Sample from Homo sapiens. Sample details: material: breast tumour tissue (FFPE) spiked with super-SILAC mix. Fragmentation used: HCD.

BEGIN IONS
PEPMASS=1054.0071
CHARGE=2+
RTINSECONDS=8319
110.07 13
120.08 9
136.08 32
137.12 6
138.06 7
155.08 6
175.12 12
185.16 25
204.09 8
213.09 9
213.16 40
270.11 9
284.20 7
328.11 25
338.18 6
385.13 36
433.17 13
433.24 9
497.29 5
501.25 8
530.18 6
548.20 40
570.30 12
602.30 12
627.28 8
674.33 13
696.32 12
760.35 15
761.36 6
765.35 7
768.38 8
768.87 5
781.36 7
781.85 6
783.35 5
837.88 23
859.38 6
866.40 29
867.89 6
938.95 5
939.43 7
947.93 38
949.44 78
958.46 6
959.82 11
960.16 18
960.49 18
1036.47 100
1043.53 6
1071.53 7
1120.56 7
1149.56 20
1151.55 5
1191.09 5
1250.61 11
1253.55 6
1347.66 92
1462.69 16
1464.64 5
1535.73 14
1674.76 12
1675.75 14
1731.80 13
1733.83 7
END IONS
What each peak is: 175.12: y1 | 338.18: y2 | 501.25: y3 | 602.30: y4 | 949.44: y7 | 1036.47: y8 | 1149.56: y9 | 1250.61: y10 | 1347.66: y11 | 674.33: y11++ | 1462.69: y12 | 1674.76: y14 | 837.88: y14++ | 1731.80: y15 | 866.40: y15++ | 947.93: y16++ | 213.16: b2 | 433.24: b4 | 760.35: b7 | 958.46: b9 | 1071.53: b10 | 185.16: a2 | 155.08: int(GP) | 213.09: int(PD) | 270.11: int(GPD) | 328.11: int(PDD) | 385.13: int(GPDD) | 433.17: int(YGPD) | 136.08: immonium Y | 1675.75: y14 isotope
Likeliest peptide: VLYGPDDPTISPSYTYYR 99%
Theoretical neutral mass: 2105.9946 Da; Precursor mass error: +2.4 ppm; Backbone bonds with an ion: 13 of 17; Source protein: Cell adhesion molecule CEACAM5 (CEACAM5, P06731); Location: 411-428; Organism: Homo sapiens; Residues whose order the peaks leave open: V1-L2, P5-D6, P12-Y14